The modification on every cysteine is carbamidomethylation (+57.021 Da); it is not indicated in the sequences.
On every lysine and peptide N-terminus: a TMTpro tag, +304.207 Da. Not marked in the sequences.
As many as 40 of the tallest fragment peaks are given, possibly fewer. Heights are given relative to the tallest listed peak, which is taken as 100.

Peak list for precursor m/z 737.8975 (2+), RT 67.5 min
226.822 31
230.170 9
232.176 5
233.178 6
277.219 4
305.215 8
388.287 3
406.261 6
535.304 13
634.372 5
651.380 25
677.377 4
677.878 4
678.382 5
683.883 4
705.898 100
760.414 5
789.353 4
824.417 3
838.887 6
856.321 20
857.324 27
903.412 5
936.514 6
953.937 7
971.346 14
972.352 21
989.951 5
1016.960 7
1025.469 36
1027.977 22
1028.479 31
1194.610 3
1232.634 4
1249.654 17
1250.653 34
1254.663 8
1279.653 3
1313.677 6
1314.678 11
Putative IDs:
#1 M[+15.9949]SGIDSYLLR [weak]
Annotated peaks:
305.215	cleaved tag
651.380	y5
705.898	precursor-CH4SO 2+
760.414	b5-CH4SO
824.417	b5
936.514	y8

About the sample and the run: Proteolytic enzyme: trypsin. MS/MS acquired on Orbitrap Fusion Lumos.